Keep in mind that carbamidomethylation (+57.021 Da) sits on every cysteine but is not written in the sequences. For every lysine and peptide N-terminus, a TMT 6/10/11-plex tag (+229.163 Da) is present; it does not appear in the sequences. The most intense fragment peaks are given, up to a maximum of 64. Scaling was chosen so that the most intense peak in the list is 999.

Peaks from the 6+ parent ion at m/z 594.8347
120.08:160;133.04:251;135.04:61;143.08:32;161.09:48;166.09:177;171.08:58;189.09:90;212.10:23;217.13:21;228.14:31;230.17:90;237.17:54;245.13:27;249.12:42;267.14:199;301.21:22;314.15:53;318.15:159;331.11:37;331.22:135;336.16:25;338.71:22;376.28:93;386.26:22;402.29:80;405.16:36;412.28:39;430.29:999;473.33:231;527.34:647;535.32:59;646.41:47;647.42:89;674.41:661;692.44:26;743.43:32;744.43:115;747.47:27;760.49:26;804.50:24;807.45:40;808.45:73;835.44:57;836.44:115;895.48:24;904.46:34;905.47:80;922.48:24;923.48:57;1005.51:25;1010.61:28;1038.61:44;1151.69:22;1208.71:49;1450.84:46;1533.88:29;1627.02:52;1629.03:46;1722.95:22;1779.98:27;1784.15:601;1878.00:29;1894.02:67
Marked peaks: 376.28 -> y(1) +K, 473.33 -> y(2) +P, 237.17 -> y(2)++, 301.21 -> b(1) +A, 535.32 -> b(3) +PH, 747.47 -> b(5) +LV, 804.50 -> b(6) +G, 1038.61 -> b(8) +PH, 1151.69 -> b(9) +L, 1208.71 -> b(10) +G, 1450.84 -> b(12) +LE, 1722.95 -> b(15) +TGN, 1779.98 -> b(16) +G, 1894.02 -> b(18) +GG, 1533.88 -> b(13)-H2O, 1010.61 -> a(8), 120.08 -> imm(F), 230.17 -> cleaved tag
Possible identities:
1. APHLVGPHLGLETGNGGGVINLNAFDPTLPK 90%
Mods: only the fixed ones
Molecular formula: C156[13C]8H261N41[15N]2O45
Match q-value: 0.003
Precursor neutral mass: 3562.965 Da
Order taken from the database: P2-H3, L4-V5, P7-H8, L11-E12, T13-N15, V19-L29

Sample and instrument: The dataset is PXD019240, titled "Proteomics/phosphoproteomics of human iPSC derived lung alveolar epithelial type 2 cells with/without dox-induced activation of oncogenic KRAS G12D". The analysed material came from Homo sapiens. Enzyme: trypsin. Data were collected on Q Exactive HF-X. Note that fragments of known charge are reported as if singly charged.